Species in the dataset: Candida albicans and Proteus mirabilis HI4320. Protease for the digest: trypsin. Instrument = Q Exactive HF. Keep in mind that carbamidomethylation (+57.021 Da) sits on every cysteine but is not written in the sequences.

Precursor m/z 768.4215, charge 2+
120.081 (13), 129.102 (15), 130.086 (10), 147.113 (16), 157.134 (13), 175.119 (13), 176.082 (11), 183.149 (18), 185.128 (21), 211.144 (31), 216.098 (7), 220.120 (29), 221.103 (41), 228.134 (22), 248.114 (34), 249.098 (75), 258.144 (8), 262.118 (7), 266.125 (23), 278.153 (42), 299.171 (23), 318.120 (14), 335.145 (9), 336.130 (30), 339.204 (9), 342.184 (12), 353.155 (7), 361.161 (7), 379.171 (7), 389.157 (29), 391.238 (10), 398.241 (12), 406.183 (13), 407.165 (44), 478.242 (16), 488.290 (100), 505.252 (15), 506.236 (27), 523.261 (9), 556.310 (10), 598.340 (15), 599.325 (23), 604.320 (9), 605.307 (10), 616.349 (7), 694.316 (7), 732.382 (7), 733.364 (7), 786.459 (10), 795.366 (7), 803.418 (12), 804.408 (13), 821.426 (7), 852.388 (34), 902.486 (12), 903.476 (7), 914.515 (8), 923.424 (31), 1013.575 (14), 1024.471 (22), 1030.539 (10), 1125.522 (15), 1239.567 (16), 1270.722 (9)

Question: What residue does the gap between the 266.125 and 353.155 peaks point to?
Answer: The gap comes to 87.030. The residue that fits is serine (S), residue mass 87.032.

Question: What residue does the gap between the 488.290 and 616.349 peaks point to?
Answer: The spacing comes out at 128.059. That corresponds to glutamine (Q), residue mass 128.059.

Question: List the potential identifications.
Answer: QHSAVVQAVQPLMK, 0.99

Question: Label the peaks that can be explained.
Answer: 488.290 y4; 249.098 b2-NH3; 407.165 b4-NH3; 278.153 y2; 248.114 b2-H2O; 211.144 internal PL; 336.130 b3-NH3; 506.236 b5-NH3; 299.171 internal VQA; 599.325 y5-NH3; 266.125 b2; 228.134 internal VQ; 183.149 internal PL-CO; 147.113 y1; 505.252 b5-H2O; 129.102 y1-H2O; 1013.575 y9; 406.183 b4-H2O; 804.408 b8-NH3; 803.418 b8-H2O; 398.241 internal AVVQ; 342.184 internal PLM; 902.486 b9-H2O; 391.238 y3; 786.459 y7; 1030.539 b10-H2O; 130.086 y1-NH3; 605.307 b6-NH3; 604.320 b6-H2O; 335.145 b3-H2O; 339.204 internal QPL; 1270.722 y12; 523.261 b5; 914.515 y8; 258.144 internal SAV; 616.349 y5; 732.382 b7-H2O; 353.155 b3; 733.364 b7-NH3; 903.476 b9-NH3; 821.426 b8

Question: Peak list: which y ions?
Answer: y1, y2, y3, y4, y5, y7, y8, y9 and y12.

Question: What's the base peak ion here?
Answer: The ion y4 gives the peak at m/z 488.290; it corresponds to the last 4 residues (PLMK), charge 1+.